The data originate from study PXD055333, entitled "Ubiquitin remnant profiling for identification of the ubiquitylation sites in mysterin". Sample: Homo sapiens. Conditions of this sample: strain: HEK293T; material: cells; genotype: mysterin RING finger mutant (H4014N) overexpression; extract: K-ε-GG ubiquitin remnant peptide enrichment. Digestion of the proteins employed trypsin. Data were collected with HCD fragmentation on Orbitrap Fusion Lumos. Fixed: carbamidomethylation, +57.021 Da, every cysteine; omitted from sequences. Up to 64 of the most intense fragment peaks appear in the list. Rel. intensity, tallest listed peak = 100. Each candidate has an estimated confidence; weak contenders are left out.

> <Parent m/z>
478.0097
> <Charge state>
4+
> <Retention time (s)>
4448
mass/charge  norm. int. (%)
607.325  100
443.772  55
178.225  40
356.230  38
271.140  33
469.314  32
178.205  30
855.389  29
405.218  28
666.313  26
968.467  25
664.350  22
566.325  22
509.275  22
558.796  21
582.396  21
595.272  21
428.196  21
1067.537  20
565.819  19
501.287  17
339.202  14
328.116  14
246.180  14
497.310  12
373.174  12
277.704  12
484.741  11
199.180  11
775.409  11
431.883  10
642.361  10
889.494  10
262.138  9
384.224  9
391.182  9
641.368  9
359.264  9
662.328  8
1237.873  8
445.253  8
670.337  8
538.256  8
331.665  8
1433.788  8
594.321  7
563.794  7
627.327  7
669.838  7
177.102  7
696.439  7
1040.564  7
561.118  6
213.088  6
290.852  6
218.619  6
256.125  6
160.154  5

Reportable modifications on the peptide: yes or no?
Affirmative: a diglycine remnant of ubiquitin on K2.

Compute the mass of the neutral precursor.
1908.010 Da, found by subtracting 1.00728 from the m/z and multiplying the difference by 4.

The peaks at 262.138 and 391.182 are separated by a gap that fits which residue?
Here the gap is 129.044, a match for glutamate (E) with its residue mass of 129.043.

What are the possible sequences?
LK[GG]PEGLHQLLAGFEDK - 99%

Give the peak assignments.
[(262.138, "y2"), (339.202, "b2-NH3"), (356.230, "b2"), (373.174, "y3-H2O"), (391.182, "y3"), (445.253, "b7++"), (509.275, "b8++"), (538.256, "y4"), (565.819, "b9++"), (566.325, "b9++ M+1"), (595.272, "y5"), (627.327, "y11-NH3++"), (662.328, "internal PEGLHQ"), (664.350, "y12++"), (666.313, "y6"), (889.494, "b7")]

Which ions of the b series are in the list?
b2, b7, b8 and b9.